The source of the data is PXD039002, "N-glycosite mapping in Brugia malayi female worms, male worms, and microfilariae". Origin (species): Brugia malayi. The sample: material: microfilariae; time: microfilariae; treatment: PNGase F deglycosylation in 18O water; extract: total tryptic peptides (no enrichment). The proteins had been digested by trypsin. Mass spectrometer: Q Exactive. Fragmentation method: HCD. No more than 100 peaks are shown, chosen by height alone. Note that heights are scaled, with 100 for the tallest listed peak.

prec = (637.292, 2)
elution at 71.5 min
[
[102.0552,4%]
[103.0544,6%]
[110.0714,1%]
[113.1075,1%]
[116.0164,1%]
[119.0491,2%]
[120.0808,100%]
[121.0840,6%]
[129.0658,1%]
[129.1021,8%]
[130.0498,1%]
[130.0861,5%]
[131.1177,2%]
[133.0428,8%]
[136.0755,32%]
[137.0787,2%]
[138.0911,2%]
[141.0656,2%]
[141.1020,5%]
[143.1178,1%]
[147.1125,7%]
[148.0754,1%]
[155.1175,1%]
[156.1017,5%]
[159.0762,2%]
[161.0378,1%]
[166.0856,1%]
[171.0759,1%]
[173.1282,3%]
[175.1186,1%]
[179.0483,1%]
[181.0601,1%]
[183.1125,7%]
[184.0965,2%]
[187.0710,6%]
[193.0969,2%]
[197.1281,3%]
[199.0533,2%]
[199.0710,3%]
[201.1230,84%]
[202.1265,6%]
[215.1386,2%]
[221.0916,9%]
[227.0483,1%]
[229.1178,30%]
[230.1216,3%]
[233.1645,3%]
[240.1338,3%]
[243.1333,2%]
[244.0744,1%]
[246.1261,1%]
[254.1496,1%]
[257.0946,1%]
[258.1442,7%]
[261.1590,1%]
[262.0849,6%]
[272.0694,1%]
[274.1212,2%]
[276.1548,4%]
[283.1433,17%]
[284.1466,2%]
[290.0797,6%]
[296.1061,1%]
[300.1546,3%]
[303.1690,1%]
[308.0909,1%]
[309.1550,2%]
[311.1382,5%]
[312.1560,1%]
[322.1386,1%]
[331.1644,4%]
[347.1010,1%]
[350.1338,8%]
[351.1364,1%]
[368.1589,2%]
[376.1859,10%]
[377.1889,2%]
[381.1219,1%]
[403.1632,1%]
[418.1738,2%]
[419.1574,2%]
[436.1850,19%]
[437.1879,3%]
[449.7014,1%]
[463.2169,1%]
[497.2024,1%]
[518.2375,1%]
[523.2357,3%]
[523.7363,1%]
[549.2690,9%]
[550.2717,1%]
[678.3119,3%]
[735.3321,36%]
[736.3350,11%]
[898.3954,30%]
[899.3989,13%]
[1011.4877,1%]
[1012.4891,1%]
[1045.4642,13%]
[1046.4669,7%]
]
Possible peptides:
#1 DLFYGEIC[Carbamidomethyl]EK (prob. 0.99)
Formula: C57H84N12O19S
Intensity explained: 87%
Bonds covered: 8 of 9
Organism: Brugia malayi
Identified fragments:
| m/z | ion |
|---|---|
| 120.0808 | imm(F) |
| 201.1230 | a2 |
| 735.3321 | y6 |
| 136.0755 | imm(Y) |
| 229.1178 | b2 |
| 898.3954 | y7 |
| 436.1850 | y3 |
| 283.1433 | internal FY-CO |
| 899.3989 | y7 iso1 |
| 1045.4642 | y8 |
| 736.3350 | y6 iso1 |
| 376.1859 | b3 |
| 221.0916 | internal YG |
| 549.2690 | y4 |
| 129.1021 | y1-H2O |
| 133.0428 | imm(C(cam)) |
| 350.1338 | internal YGE |
| 1046.4669 | y8 iso1 |
| 258.1442 | y2-H2O |
| 147.1125 | y1 |
| 290.0797 | internal C[Carbamidomethyl]E |
| 187.0710 | internal GE |
| 262.0849 | internal C[Carbamidomethyl]E-CO |
| 121.0840 | imm(F) iso1 |
| 202.1265 | a2 iso1 |
| 130.0861 | y1-NH3 |
| 311.1382 | internal FY |
| 102.0552 | imm(E) |
| 276.1548 | y2 |
| 678.3119 | y5 |
| 300.1546 | internal GEI |
| 523.2357 | y8 2+ |
| 437.1879 | y3 iso1 |
| 230.1216 | b2 iso1 |
| 233.1645 | internal LF-CO |
| 419.1574 | y3-NH3 |
| 159.0762 | internal GE-CO |
| 368.1589 | internal FYG |
| 418.1738 | y3-H2O |
| 274.1212 | internal IC[Carbamidomethyl] |
| 193.0969 | internal YG-CO |
| 215.1386 | internal EI-CO |
| 284.1466 | internal FY-CO iso1 |
| 137.0787 | imm(Y) iso1 |
| 377.1889 | b3 iso1 |
| 243.1333 | internal EI |
| 550.2717 | y4 iso1 |
| 272.0694 | internal C[Carbamidomethyl]E-H2O |
| 523.7363 | y8 2+ iso1 |
| 497.2024 | internal FYGE |
| 403.1632 | internal EIC[Carbamidomethyl] |
| 261.1590 | internal LF |
| 463.2169 | internal YGEI |
| 246.1261 | internal IC[Carbamidomethyl]-CO |
| 351.1364 | internal YGE iso1 |
| 449.7014 | y7 2+ |